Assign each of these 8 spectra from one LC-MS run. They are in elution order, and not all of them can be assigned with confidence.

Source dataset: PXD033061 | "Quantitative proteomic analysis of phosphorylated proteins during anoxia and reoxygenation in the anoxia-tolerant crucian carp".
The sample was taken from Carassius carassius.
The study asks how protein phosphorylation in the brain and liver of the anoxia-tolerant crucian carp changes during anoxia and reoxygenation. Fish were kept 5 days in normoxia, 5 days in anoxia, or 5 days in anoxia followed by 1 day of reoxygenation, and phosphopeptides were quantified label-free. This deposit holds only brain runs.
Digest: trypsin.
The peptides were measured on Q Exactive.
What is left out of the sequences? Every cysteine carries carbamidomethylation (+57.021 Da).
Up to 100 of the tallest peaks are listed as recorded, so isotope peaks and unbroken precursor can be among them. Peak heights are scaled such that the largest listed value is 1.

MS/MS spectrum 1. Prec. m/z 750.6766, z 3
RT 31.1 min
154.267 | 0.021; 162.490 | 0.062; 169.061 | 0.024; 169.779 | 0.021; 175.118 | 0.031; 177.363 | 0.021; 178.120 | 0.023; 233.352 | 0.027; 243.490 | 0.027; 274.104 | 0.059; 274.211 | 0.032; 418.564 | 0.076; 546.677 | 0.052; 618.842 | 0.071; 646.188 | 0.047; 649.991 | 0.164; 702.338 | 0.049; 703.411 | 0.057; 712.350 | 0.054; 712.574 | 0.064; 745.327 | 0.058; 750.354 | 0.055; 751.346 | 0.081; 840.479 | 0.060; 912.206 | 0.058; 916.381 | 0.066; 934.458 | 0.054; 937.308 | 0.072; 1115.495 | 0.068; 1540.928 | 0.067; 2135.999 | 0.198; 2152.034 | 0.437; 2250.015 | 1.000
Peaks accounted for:
175.118  y1 +R
703.411  y6
840.479  y7 +H
618.842  y11(2+)
702.338  y12(2+) +S(+79.97)
169.061  b2-17
916.381  b9-98
2250.015  p
Top candidate: ANSSDSERS(+79.97)PELGHSTQVLR
Confidence in the match: moderate
Runners-up: ANSS(+79.97)DSERSPELGHSTQVLR, very weak; ANS(+79.97)SDSERSPELGHSTQVLR, very weak
The site of the modification is ambiguous.
Source protein: Phosphofurin acidic cluster sorting protein 1-like isoform X1 (LOC113096680, A0A6P6P9I1)

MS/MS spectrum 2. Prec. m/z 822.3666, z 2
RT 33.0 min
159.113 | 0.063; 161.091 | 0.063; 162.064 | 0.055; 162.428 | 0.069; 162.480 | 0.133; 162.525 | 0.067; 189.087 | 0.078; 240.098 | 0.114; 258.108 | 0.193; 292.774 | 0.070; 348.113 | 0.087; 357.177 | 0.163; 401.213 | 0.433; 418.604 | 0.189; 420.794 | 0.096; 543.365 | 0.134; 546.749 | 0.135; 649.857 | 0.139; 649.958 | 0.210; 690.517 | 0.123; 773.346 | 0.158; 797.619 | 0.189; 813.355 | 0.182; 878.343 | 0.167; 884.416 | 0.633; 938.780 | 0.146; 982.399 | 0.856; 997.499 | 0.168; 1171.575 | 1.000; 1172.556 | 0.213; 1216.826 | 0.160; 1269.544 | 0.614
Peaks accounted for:
401.213  y3 +PER
982.399  y8
1269.544  y11 +SSI
189.087  b2 +TS
878.343  y7-17
884.416  y8-98
997.499  y9-98
1171.575  y11-98
258.108  b3-18
357.177  b4-18
161.091  a2
813.355  p-18(2+)
Top candidate: TSSVSSISQQAS(+79.97)PER
Confidence in the match: strong
Runners-up: none close
Formula: C62H107N20O30P; Theoretical neutral mass: 1642.7200 Da; Backbone bonds with an ion: 4 of 14

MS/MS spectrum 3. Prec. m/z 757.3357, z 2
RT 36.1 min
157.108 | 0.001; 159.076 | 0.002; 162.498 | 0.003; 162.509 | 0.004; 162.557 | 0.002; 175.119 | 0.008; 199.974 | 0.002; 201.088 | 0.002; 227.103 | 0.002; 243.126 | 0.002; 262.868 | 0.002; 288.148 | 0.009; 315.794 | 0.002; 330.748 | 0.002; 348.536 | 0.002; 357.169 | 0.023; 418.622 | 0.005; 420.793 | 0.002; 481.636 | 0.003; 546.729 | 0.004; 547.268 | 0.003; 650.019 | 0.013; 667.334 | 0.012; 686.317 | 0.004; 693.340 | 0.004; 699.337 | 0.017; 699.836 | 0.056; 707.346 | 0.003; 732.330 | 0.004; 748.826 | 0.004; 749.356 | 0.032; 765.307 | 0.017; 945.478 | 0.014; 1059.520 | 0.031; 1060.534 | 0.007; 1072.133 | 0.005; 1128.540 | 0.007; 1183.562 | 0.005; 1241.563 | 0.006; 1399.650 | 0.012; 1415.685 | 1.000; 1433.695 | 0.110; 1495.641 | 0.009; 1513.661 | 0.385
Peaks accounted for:
175.119  y1 +R
749.356  y7
945.478  y9 +PV
1059.520  y11 +GG
288.148  b2 +RM
765.307  b7
157.108  y1-18
547.268  y5-18
732.330  y7-17
1128.540  y12-98
357.169  b3-98
667.334  b7-98
1241.563  b13-98
748.826  p-17(2+)
1513.661  p
Top candidate: RMS(+79.97)GGPVPSASMTR
Confidence in the match: weak
Runners-up: none close

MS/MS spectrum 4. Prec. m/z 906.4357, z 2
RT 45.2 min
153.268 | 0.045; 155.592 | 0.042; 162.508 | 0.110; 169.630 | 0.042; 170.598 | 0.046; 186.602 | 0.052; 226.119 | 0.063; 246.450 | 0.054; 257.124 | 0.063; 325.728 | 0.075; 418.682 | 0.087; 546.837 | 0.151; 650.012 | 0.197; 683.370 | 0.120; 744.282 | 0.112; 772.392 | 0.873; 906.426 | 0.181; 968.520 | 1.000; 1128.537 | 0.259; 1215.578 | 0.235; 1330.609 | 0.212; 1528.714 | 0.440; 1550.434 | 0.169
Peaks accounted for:
772.392  y7
968.520  y9 +PV
1128.537  y10 +C
1215.578  y11 +S
1330.609  y12 +D
Top candidate: VEGPVDSCPVPATEAQR
Confidence in the match: strong
Runners-up: none close
Formula: C75H122N22O28S; Theoretical neutral mass: 1810.8520 Da; Backbone bonds with an ion: 5 of 16; Source protein: Nipped-B protein (nipblb, A0A6P6QC94)

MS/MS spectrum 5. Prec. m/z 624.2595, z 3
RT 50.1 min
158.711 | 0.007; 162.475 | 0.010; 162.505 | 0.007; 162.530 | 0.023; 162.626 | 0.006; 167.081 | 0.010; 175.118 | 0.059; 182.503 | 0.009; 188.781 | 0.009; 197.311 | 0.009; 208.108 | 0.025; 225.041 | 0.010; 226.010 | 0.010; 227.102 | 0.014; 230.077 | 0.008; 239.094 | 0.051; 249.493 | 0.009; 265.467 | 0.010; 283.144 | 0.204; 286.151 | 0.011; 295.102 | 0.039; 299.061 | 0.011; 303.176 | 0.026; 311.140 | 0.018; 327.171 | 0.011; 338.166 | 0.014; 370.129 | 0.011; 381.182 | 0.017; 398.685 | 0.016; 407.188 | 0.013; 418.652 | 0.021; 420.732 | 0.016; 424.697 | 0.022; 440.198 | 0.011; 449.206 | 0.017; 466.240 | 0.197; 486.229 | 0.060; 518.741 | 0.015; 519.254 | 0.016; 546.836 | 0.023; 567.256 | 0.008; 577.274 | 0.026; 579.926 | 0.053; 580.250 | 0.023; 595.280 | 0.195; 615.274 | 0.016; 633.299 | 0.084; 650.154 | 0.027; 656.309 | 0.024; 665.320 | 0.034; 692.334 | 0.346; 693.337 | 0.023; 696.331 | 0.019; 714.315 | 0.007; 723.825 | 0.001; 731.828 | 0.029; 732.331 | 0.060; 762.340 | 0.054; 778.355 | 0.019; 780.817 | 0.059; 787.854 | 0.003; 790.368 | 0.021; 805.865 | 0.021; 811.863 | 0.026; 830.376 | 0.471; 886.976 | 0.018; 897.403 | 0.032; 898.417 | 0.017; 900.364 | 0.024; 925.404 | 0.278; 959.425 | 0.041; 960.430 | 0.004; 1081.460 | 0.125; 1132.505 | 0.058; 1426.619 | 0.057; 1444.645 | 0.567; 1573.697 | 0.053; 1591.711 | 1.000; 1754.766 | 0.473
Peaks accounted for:
175.118  y1 +R
303.176  y2 +Q
466.240  y3 +Y
595.280  y4 +E
692.334  y5 +P
780.817  y12(2+)
311.140  b2 +YF
398.685  b6(2+)
925.404  b7 +E
286.151  y2-17
577.274  y4-18
381.182  y6-98(2+)
424.697  y7-98(2+)
731.828  y12-98(2+)
778.355  b6-18
1081.460  b9-98
283.144  a2
897.403  a7
486.229  int(DRVD)
693.337  y5 13C
Top candidate: YFDRVDESS(+79.97)PEYQR
Confidence in the match: strong
Runners-up: YFDRVDES(+79.97)SPEYQR, very weak
The site of the modification is ambiguous.
Formula: C78H112N21O31P; Theoretical neutral mass: 1869.7571 Da; Backbone bonds with an ion: 8 of 13

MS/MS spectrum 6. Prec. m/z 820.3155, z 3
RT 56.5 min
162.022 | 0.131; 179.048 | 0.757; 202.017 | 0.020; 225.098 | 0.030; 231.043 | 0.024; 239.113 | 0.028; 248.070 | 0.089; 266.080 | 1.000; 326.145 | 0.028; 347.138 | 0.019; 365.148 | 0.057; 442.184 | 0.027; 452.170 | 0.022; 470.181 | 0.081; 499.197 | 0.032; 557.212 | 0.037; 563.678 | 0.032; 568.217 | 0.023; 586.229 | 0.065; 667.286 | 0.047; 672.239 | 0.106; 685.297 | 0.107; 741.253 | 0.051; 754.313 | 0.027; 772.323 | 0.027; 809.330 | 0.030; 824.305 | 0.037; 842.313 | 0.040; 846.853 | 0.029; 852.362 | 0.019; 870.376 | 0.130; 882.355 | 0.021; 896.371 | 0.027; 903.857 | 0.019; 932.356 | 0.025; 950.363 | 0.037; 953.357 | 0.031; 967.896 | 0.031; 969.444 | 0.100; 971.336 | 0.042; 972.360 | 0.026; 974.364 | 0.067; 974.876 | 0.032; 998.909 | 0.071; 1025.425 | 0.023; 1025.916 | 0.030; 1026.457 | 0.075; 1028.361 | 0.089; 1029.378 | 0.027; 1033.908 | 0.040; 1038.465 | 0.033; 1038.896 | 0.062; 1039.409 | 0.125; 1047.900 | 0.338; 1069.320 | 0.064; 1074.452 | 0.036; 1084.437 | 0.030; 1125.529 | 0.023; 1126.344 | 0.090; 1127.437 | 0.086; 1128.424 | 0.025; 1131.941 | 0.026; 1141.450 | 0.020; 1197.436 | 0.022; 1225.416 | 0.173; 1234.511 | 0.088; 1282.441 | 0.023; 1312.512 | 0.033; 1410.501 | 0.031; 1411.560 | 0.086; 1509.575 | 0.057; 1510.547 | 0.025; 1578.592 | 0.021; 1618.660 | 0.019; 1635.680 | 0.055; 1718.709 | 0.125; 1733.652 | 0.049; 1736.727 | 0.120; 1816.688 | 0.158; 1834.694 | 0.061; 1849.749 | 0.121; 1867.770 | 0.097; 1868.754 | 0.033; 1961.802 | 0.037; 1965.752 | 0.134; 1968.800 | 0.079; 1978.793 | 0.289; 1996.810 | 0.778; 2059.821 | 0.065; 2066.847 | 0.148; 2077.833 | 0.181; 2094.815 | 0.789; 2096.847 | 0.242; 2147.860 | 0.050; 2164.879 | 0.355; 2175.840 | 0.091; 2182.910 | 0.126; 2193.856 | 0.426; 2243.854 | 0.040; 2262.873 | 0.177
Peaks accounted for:
179.048  y1 +C
266.080  y2 +S
365.148  y3 +V
950.363  y8
1234.511  y11 +GQV
667.286  y12(2+) +V
470.181  b4
557.212  b5 +S
672.239  b6 +D
1069.320  b9 +S(+79.97)TE
1126.344  b10 +G
563.678  b10(2+)
1225.416  b11 +V
1282.441  b12 +G
1410.501  b13 +Q
1509.575  b14 +V
1733.652  b16 +SH
1834.694  b17 +T
1965.752  b18 +M
2094.815  b19 +E
1047.900  b19(2+)
2193.856  b20 +V
248.070  y2-18
347.138  y3-18
932.356  y8-18
452.170  b4-18
741.253  b7-98
842.313  b8-98
971.336  b9-98
1028.361  b10-98
1127.437  b11-98
1312.512  b13-98
1578.592  b15-18
1635.680  b16-98
1736.727  b17-98
1816.688  b17-18
1867.770  b18-98
974.364  b18-18(2+)
1996.810  b19-98
998.909  b19-98(2+)
1038.896  b19-18(2+)
2175.840  b20-18
2182.910  b21-98
2262.873  b21-18
1131.941  b21-18(2+)
442.184  a4
225.098  int(HS)
239.113  int(TH)
326.145  int(THS)
499.197  int(HTME)
Top candidate: ACTHSDS(+79.97)TEGVGQVSHTMEVSC
Confidence in the match: strong
Runners-up: ACTHSDST(+79.97)EGVGQVSHTMEVSC, very weak
The site of the modification is ambiguous.
Formula: C92H148N29O42PS3; Theoretical neutral mass: 2457.9236 Da; Backbone bonds with an ion: 15 of 21

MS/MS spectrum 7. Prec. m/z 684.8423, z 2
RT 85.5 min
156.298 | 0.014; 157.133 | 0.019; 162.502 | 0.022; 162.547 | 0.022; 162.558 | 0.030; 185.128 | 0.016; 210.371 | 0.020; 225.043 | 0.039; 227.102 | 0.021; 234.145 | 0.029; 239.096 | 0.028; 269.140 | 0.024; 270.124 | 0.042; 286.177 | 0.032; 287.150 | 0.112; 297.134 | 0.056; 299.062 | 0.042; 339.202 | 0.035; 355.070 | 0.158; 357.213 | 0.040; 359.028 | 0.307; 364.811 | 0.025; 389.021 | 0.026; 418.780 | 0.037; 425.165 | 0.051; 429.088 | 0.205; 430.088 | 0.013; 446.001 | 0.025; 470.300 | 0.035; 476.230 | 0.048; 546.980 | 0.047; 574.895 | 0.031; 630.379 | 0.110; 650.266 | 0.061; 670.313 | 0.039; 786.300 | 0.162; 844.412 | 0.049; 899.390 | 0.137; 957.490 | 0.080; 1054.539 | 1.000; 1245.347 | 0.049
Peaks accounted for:
786.300  y8
899.390  y9 +L
185.128  b2 +AI
286.177  b3 +T
357.213  b4 +A
470.300  b5 +L
339.202  b4-18
157.133  a2
Top candidate: AITALLGGSSSS(+79.97)PK
Confidence in the match: weak
Runners-up: AITALLGGSSS(+79.97)SPK, very weak; AITALLGGSS(+79.97)SSPK, very weak; AITALLGGS(+79.97)SSSPK, very weak
The site of the modification is ambiguous.
Source protein: Nipped-B protein (LOC113054368, A0A6P6KTU1)

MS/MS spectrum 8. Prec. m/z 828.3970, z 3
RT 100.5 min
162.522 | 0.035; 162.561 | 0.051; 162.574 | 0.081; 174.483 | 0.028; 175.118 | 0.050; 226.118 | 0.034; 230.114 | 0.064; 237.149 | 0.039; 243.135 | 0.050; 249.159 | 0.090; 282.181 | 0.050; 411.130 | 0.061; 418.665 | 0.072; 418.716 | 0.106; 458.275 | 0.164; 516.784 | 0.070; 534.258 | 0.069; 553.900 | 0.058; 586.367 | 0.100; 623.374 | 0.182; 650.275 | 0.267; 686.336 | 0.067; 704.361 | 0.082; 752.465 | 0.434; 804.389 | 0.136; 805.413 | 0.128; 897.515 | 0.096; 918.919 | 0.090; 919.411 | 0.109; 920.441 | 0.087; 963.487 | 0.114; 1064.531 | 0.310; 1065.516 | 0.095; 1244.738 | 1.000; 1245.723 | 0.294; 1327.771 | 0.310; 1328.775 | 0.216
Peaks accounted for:
175.118  y1 +R
458.275  y4 +PSV
586.367  y5 +K
897.515  y8 +PVD
1064.531  y9 +S(+79.97)
918.919  y17(2+)
534.258  b4
249.159  a2
Top candidate: YLQEILEAEDGGTS(+79.97)PVDKPSVR
Confidence in the match: moderate
Runners-up: YLQEILEAEDGGT(+79.97)SPVDKPSVR, very weak
The site of the modification is ambiguous.
Source protein: PDZ and LIM domain protein 4 (LOC113063913, A0A6P6M082)